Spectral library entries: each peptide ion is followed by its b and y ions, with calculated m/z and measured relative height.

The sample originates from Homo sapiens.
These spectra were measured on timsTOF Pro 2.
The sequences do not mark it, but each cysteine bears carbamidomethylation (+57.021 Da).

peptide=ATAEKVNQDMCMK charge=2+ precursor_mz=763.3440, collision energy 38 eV
501.267 500 b5
569.224 229 y4
600.335 562 b6
684.251 687 y5
926.353 437 y7
1025.421 541 y8
1153.516 229 y9
1248.535 999 b11
1353.596 437 y11

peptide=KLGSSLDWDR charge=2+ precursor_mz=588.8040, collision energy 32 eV
290.146 319 y2
299.208 474 b3
386.240 124 b4
473.272 536 b5
476.225 999 y3
591.252 886 y4
701.383 741 b7
704.336 113 y5
791.368 484 y6
878.400 216 y7
887.462 330 b8
935.422 793 y8
1002.489 463 b9
1048.506 752 y9

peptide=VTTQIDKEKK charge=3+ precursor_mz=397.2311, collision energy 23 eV
275.208 589 y2
404.250 512 y3
444.761 679 y7++
495.285 999 y8++
532.345 948 y4
545.809 704 y9++
647.372 384 y5
760.456 474 y6
888.515 704 y7

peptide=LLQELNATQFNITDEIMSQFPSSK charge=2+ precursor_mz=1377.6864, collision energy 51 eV
418.230 322 y4
484.277 677 b4
565.298 999 y5
597.361 774 b5
911.429 419 y8
1153.556 644 y10

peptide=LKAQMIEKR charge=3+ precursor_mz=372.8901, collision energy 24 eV
303.214 155 y2
402.723 999 y6++
432.257 644 y3
441.282 89 b4
502.289 289 y8++
545.341 414 y4
676.381 584 y5
804.440 81 y6
875.477 340 y7

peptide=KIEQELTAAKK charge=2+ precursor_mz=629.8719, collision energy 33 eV
346.245 297 y3
371.229 999 b3
417.282 310 y4
518.330 459 y5
631.414 135 y6
760.456 770 y7
913.499 149 b8
984.536 310 b9
1017.557 135 y9
1112.631 297 b10
1130.642 135 y10

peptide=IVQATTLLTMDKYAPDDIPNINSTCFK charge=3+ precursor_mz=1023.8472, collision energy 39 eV
341.218 80 b3
540.761 346 y9++
555.260 333 y4
597.303 286 y10++
614.351 406 b6
727.435 213 b7
739.900 140 b13++
756.334 160 y6
760.856 573 y13++
796.375 67 y14++
840.519 233 b8
999.467 160 y17++
1080.514 999 y9
1172.053 87 y20++
1228.595 87 y21++
1329.643 100 y23++
1388.680 80 b25++
1478.792 73 b13
1520.705 153 y13
1549.829 206 b14

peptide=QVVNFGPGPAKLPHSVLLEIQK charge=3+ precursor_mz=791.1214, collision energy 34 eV
327.203 830 b3
388.255 384 y3
517.298 338 y4
582.343 707 y10++
604.843 353 b12++
630.382 722 y5
645.336 738 b6
721.899 999 b14++
815.488 154 y15++
892.525 569 y17++
1072.615 400 y20++

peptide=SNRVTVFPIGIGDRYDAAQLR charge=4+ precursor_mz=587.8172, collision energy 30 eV
288.203 190 y2
358.183 266 b3
416.262 169 y3
451.248 223 b8++
457.252 101 b4
487.299 194 y4
496.767 476 y8++
558.299 215 b5
558.336 274 y5
582.791 430 y10++
639.333 594 y11++
657.368 839 b6
667.844 999 y12++
673.363 240 y6
724.386 413 y13++
772.913 493 y14++
804.436 856 b7
836.426 135 y7
846.447 278 y15++
1071.595 42 b10

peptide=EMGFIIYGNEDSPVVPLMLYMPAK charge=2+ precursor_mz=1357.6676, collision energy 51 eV
446.243 508 y4
609.307 175 y5
691.348 438 b6
722.391 806 y6
854.412 999 b7
1063.568 736 y9
1162.636 614 y10
1356.578 421 b12

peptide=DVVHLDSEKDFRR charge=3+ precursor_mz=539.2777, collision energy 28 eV
361.209 436 y5++
425.730 457 y6++
451.230 404 b4
469.246 999 y7++
478.288 287 y3
526.760 383 y8++
564.314 648 b5
583.302 691 y9++
593.315 383 y4
651.831 670 y10++
679.341 489 b6
701.365 574 y11++
721.357 701 b12++
766.373 446 b7
1023.511 287 b9

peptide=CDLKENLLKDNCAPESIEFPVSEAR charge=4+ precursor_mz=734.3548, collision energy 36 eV
246.156 388 y2
389.149 149 b3
462.231 164 y4
561.299 358 y5
658.352 879 y6
760.329 224 b6
787.869 328 b13++
805.420 611 y7
934.463 999 y8
944.432 298 b16++
1047.547 522 y9
1229.620 611 b10